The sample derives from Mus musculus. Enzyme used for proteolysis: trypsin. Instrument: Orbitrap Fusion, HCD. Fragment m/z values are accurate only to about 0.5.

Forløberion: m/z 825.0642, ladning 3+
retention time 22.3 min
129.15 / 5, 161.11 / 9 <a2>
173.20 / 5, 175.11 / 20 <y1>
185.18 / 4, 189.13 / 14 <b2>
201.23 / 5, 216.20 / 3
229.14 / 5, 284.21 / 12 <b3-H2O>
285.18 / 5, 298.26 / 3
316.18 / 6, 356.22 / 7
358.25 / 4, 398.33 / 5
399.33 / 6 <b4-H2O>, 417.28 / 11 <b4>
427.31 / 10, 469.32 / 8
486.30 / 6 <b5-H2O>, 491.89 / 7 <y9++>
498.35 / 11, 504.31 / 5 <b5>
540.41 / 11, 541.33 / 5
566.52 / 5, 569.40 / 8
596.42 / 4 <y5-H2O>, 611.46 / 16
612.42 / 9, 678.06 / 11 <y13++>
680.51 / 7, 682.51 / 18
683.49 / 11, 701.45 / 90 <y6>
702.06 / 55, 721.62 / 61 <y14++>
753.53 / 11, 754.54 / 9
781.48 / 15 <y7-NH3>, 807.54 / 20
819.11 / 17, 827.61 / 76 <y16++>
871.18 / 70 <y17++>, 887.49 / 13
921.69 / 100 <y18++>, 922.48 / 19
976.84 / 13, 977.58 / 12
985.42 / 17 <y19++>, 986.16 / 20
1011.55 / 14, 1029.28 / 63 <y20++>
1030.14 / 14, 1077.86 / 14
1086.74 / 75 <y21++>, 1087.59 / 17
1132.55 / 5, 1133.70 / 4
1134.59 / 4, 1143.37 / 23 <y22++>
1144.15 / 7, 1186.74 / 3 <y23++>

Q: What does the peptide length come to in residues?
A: It has 24 residues.

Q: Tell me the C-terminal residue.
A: That is arginine (R).

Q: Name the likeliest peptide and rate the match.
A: TSLDSQTSPDSPSSTPSPSPVSRR (99%)

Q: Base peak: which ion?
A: The ion at m/z 921.69 is y18++, corresponding to the last 18 residues (TSPDSPSSTPSPSPVSRR), charge 2+.